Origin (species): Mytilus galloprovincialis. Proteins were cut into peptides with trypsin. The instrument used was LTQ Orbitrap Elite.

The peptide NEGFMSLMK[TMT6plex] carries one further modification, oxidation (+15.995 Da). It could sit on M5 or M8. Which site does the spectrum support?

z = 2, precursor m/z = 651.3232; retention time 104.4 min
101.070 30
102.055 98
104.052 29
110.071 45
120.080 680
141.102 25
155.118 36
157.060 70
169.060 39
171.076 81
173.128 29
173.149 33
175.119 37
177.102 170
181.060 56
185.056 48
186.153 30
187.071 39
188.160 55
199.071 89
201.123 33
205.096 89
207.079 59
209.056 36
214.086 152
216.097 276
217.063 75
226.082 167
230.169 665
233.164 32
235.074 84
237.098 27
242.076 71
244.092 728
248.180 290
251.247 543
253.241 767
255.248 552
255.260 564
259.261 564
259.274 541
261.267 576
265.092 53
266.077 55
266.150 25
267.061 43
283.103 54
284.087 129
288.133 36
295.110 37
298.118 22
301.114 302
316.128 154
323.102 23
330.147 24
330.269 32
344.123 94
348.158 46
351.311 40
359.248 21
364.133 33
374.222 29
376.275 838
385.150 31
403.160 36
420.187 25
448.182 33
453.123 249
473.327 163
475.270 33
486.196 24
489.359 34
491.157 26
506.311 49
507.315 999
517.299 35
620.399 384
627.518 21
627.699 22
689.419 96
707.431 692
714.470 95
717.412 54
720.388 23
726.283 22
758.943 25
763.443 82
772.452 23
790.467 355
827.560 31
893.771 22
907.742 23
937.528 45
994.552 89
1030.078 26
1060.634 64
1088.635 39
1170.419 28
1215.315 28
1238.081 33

On the basis of y2 at 507.315, y3 at 620.399 and y4 at 707.431, the site that fits is M5, not M8. The peptide is NEGFM[Oxidation]SLMK[TMT6plex]; the site is M5.

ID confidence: 0.99
Ions assigned:
m/z 507.315: y2
m/z 376.275: y1
m/z 244.092: b2
m/z 707.431: y4
m/z 120.080: immonium F
m/z 230.169: intact tag
m/z 620.399: y3
m/z 790.467: y5-CH4SO
m/z 301.114: b3
m/z 216.097: a2
m/z 226.082: b2-H2O
m/z 284.087: b3-NH3
m/z 102.055: immonium E
m/z 689.419: y4-H2O
m/z 994.552: y7-CH4SO
m/z 283.103: b3-H2O
m/z 348.158: int. M[Oxidation]SL
m/z 448.182: b4
m/z 104.052: immonium M
m/z 420.187: a4
m/z 330.147: int. M[Oxidation]SL-H2O
m/z 359.248: y1-NH3